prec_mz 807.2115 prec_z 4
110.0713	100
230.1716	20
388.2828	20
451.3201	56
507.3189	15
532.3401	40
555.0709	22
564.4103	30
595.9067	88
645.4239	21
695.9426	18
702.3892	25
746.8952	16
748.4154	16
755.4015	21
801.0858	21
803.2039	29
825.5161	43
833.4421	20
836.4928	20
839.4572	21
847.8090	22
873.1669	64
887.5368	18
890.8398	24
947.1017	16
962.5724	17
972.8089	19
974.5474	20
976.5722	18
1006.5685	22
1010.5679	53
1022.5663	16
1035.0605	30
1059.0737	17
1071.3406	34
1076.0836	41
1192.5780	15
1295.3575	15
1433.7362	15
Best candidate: [+304.2071]-NLILK[+304.2071]PGGSLDGMDMLHNFLK[+304.2071]
Probability: 99%
Modified residues: a TMTpro tag on the N-terminus, a TMTpro tag on K5 and a TMTpro tag on K21
Elemental formula: C127[13C]21H244N30[15N]6O38S2
Precursor mass error: -2.1 ppm
Matched intensity: 48%
Bonds covered: 11 of 20
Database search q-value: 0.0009
Observed mass: 3224.817 Da
Peak identities: imm(H) 110.0713, y1 451.3201, b2 532.3401, y2 564.4103, b5^2+ 595.9067, b3 645.4239, y10-NH3^2+ 746.8952, y10^2+ 755.4015, y4 825.5161, b12^2+ 887.5368, y5 962.5724, b14^2+ 1010.5679, b15^2+ 1076.0836

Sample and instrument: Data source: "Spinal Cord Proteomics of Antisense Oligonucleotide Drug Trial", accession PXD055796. organism=Homo sapiens. The sample: run type: fraction series; material: spinal cord tissue; extract: high-pH reversed-phase peptide fraction; fraction: 43. Peptides were generated by digestion with trypsin. MS2 spectra: HCD, acquired on Orbitrap Astral.